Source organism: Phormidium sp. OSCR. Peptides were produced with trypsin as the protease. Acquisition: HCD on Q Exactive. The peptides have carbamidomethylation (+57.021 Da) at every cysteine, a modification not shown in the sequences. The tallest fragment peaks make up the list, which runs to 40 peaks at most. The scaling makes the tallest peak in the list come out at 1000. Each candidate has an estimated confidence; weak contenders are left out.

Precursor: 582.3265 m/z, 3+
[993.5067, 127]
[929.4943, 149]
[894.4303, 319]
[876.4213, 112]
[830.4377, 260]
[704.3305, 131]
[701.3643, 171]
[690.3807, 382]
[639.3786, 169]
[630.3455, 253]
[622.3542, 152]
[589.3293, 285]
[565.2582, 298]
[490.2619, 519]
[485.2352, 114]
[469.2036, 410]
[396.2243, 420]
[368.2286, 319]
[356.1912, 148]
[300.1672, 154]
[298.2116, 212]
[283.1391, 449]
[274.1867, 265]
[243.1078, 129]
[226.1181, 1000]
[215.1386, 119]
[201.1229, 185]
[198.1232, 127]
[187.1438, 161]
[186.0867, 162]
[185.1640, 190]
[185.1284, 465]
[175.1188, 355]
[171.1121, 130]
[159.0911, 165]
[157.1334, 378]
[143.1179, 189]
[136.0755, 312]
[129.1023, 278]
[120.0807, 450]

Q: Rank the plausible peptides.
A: IALVNAGIVGM(ox)TVSEVR
ID confidence: 0.99

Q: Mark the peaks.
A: 157.1334 is a(2), 175.1188 is y(1), 185.1284 is b(2), 243.1078 is int(NAG), 274.1867 is y(2), 298.2116 is b(3), 356.1912 is int(NAGI), 490.2619 is y(4), 589.3293 is y(5), 622.3542 is b(7)-17, 639.3786 is b(7), 690.3807 is y(6), 830.4377 is y(8)-64, 876.4213 is y(8)-18, 894.4303 is y(8), 993.5067 is y(9)

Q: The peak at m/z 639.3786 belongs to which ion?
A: m/z: 639.3786 | Ion: b(7) | Description: the first 7 residues (IALVNAG), charge 1+

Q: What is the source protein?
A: Nitrogen regulatory protein P-II (Osc7112_0952, K9VBM2, Phormidium nigroviride), residues 36 to 52 (not unique: other genes encoding it, 1).

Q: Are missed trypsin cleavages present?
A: No.

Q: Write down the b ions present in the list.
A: b2, b3 and b7.